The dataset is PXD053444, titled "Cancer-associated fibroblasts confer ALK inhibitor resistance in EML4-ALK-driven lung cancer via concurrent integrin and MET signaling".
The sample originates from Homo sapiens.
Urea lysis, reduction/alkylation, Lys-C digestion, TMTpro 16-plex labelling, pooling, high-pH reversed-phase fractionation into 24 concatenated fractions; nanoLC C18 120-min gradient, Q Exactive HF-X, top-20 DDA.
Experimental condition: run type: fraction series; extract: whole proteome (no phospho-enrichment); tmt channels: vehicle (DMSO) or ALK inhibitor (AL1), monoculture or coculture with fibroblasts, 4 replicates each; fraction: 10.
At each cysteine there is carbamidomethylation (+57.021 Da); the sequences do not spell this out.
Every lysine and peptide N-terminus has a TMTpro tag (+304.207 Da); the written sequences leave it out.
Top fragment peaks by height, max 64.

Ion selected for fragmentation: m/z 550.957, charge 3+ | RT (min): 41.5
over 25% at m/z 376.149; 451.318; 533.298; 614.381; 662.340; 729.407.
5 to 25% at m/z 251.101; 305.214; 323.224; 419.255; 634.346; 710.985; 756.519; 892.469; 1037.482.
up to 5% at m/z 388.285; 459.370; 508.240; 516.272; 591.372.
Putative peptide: NNEPYDYK (confidence 99%)
Formula: C62[13C]14H113N13[15N]4O23
Monoisotopic mass: 1649.8546 Da
Bonds covered: 7 of 7
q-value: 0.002
Taxon: Homo sapiens
Order not fixed by the main ion series: none
What each peak is: b3 = 662.340, y1 = 451.318, y2 = 614.381, y3 = 729.407, b2 = 533.298, PYD internal = 376.149, b6 = 1037.482, a3 = 634.346, b1 = 419.255, y4 = 892.469, intact tag = 305.214, b2-NH3 = 516.272